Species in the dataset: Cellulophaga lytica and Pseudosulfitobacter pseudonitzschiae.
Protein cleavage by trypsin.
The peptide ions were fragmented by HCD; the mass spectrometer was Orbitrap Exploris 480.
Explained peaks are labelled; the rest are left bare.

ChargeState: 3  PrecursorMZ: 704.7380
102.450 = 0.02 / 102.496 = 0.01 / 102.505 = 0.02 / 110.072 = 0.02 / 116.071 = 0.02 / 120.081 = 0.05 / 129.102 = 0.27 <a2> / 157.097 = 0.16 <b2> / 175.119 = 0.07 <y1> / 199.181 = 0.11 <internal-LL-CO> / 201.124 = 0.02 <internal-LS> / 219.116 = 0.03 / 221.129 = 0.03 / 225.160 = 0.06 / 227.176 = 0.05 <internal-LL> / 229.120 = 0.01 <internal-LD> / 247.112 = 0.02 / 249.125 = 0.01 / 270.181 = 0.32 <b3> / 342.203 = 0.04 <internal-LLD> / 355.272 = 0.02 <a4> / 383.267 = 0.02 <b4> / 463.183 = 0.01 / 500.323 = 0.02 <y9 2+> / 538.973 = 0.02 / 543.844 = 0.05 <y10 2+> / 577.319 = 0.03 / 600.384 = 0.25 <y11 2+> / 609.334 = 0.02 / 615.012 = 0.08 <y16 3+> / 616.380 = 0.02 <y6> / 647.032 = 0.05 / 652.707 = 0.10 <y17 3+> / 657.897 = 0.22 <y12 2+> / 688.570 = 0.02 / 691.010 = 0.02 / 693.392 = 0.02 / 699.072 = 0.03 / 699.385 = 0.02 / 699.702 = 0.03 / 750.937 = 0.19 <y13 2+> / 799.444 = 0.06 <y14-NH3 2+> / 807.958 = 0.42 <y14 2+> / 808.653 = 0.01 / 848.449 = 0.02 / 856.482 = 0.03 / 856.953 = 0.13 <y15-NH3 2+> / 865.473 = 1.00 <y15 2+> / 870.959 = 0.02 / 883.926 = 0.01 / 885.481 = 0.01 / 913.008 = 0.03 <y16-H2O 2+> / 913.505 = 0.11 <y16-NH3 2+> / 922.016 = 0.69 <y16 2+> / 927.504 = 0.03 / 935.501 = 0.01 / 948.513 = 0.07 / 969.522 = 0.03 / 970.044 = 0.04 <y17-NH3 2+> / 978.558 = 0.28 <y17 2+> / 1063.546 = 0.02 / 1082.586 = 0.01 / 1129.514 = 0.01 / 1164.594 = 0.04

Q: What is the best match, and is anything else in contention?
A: GVLLDNWDLSVKRATAVVR
Confidence in the match: high, 99%
Other possibilities: none close